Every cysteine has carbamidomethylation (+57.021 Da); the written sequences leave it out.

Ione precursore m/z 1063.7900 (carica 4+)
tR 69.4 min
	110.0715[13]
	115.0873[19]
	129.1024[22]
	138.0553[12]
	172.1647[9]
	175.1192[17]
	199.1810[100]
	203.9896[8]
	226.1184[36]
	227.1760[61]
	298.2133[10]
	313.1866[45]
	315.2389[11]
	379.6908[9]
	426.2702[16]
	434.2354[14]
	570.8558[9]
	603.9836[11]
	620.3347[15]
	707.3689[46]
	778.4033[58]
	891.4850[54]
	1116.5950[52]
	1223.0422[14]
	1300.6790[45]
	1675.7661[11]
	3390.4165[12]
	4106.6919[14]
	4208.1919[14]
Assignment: ILAQITGTEHLKESEADNTKKAN(deam)NSQEPSPQLASSVASTR [0.25]; alternatively ILAQITGTEHLKESEADN(deam)TKKANNSQEPSPQLASSVASTR [0.25]; alternatively ILAQITGTEHLKESEADNTKKANN(deam)SQEPSPQLASSVASTR [0.25]; alternatively ILAQITGTEHLKESEADNTKKANNSQ(deam)EPSPQLASSVASTR [0.15]; alternatively something unlisted [0.10]
Positional isomers that this scan does not fully resolve.
Taxon: Homo sapiens | Neutral mass: 4251.131 Da
Ion assignments (best match):
	110.0715[13] immonium H
	115.0873[19] n/a
	129.1024[22] n/a
	138.0553[12] n/a
	172.1647[9] n/a
	175.1192[17] y1
	199.1810[100] a2
	203.9896[8] n/a
	226.1184[36] internal PQ
	227.1760[61] b2
	298.2133[10] b3
	313.1866[45] internal LAQ
	315.2389[11] n/a
	379.6908[9] n/a
	426.2702[16] b4
	434.2354[14] y4
	570.8558[9] n/a
	603.9836[11] n/a
	620.3347[15] y6
	707.3689[46] y7
	778.4033[58] y8
	891.4850[54] y9
	1116.5950[52] y11
	1223.0422[14] n/a
	1300.6790[45] y13
	1675.7661[11] n/a
	3390.4165[12] n/a
	4106.6919[14] n/a
	4208.1919[14] n/a

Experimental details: Organism of origin: Homo sapiens. Sample details: strain: HUVEC (primary human umbilical vein endothelial cells); material: endothelial cells; extract: cytoplasmic protein fraction; treatment: untreated control; method: Q Exactive, data-dependent acquisition, label-free. The digesting enzyme was trypsin. Fragmentation technique: HCD.